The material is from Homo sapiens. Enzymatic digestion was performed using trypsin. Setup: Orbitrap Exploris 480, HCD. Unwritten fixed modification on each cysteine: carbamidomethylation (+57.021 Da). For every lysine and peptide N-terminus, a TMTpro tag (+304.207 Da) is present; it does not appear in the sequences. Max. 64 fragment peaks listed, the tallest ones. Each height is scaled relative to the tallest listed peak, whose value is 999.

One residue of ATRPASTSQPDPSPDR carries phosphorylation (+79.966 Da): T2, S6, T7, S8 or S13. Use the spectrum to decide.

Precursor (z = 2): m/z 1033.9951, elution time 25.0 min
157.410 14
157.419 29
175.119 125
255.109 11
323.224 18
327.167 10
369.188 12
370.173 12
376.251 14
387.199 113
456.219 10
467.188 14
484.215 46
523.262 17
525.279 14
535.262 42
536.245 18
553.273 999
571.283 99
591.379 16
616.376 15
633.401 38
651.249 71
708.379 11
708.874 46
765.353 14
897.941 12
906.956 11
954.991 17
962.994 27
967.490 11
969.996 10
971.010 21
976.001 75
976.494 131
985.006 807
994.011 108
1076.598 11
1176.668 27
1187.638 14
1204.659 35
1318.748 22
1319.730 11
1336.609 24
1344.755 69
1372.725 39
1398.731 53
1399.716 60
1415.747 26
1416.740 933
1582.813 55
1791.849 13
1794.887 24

For y5 at 651.249, b11^2+ at 708.874 and b11 at 1416.740, S13 gives a match and placement on S8 gives none. A fit to y5 at 651.249, b11^2+ at 708.874 and b11 at 1416.740 is obtained with S13 and not with T7. S13, not S6, is consistent with y5 at 651.249, b11^2+ at 708.874 and b11 at 1416.740. S13 is the modified position, so the peptide reads ATRPASTSQPDPS(+79.97)PDR.

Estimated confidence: near certain
Assigned peaks:
y1	175.119
y3-18	369.188
y3-17	370.173
b1	376.251
y3	387.199
y4-98	456.219
y5-98	553.273
b3-17	616.376
b3	633.401
y5	651.249
b11^2+	708.874
y7-98	765.353
precursor-98^2+	985.006
b8	1076.598
a9	1176.668
b9-17	1187.638
b9	1204.659
y13-98	1336.609
b11-18	1398.731
b11-17	1399.716
b11	1416.740
b13-98	1582.813
b15-98	1794.887